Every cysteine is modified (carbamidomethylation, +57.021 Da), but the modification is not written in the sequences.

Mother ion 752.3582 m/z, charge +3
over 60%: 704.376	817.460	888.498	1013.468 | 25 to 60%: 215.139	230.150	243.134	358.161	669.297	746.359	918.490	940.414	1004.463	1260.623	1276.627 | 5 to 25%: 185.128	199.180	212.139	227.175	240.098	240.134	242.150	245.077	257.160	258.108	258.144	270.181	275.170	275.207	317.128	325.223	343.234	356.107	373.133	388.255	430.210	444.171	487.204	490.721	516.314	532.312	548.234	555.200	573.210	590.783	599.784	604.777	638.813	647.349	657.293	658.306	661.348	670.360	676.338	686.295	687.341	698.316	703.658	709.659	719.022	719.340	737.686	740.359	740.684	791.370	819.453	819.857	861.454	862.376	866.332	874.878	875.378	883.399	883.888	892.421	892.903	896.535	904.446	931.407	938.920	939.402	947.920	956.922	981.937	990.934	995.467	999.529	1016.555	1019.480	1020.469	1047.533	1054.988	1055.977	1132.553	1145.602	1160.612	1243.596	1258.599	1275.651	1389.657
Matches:
  TKLEQQVDDLEGSLEQEKK with a calcium ion in place of two protons (+37.947 Da); the site is not settled (fairly confident, 90%)
Assigned peaks: 1013.468 [y17++], 1004.463 [y17-H2O++], 230.150 [b2], 918.490 [y8], 746.359 [p-H2O+++], 669.297 [b11++], 275.207 [y2], 548.234 [b9++], 1047.533 [y9], 604.777 [b10++], 883.888 [y15-NH3++], 258.144 [y4-NH3++], 947.920 [y16-H2O++], 1160.612 [y10], 343.234 [b3], 956.922 [y16++], 212.139 [b2-H2O], 990.934 [b17++], 1054.988 [b18++], 325.223 [b3-H2O], 862.376 [b15++], 532.312 [y4], 883.399 [y15-H2O++], 657.293 [y11++], 819.857 [y14-NH3++], 981.937 [b17-H2O++], 661.348 [y5], 861.454 [y7]

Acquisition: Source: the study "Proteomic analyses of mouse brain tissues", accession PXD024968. The material is from Mus musculus. Digestion: trypsin. Mass spectrometer: Q Exactive HF. Fragmentation method: HCD.